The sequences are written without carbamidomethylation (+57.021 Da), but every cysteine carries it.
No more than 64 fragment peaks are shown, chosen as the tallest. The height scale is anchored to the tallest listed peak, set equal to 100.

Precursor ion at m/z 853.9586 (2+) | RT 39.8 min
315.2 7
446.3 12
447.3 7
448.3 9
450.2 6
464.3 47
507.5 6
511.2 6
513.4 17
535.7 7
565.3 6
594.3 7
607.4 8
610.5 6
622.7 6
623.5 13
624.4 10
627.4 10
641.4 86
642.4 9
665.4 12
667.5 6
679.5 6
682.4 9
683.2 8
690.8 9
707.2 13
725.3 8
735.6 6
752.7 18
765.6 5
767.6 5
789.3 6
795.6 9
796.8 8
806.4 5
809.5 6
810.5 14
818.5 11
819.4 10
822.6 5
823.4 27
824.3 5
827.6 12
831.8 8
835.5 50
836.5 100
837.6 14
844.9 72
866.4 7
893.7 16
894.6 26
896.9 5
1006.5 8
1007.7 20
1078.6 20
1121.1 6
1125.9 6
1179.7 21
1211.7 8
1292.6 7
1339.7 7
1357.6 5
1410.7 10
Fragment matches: 844.9 [precursor-H2O(2+)] | 823.4 [y8] | 894.6 [y9] | 1179.7 [y12] | 1007.7 [y10] | 1078.6 [y11] | 624.4 [y6] | 795.6 [b8-H2O] | 682.4 [b7-H2O] | 1211.7 [b12] | 607.4 [y6-NH3] | 1339.7 [b13] | 735.6 [y7-NH3] | 806.4 [y8-NH3] | 824.3 [y8 isotope]
ID: QSAQLTALAAQQQASGK(+6.02) - secure
PTMs: a heavy SILAC label on K17
Chemical formula: C64[13C]6H121N23O26
Precursor error: -1.6 ppm
Share of listed intensity explained: 27%
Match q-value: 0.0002
Source protein: Synapse-associated protein 1 (Syap1, Q9D5V6)
Protein's organism: Mus musculus
Precursor neutral mass: 1705.903 Da

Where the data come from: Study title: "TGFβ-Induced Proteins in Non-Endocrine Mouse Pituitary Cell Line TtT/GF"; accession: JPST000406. In terms of species, the sample is from Mus musculus. The sample: strain: TtT/GF; material: cultured cells; silac mix: vehicle (light) and SB431542 TGFβ receptor I inhibitor (heavy); fraction: fraction 17. Digestion: trypsin. Instrument | LTQ Orbitrap. Fragment tolerance: 0.5 m/z.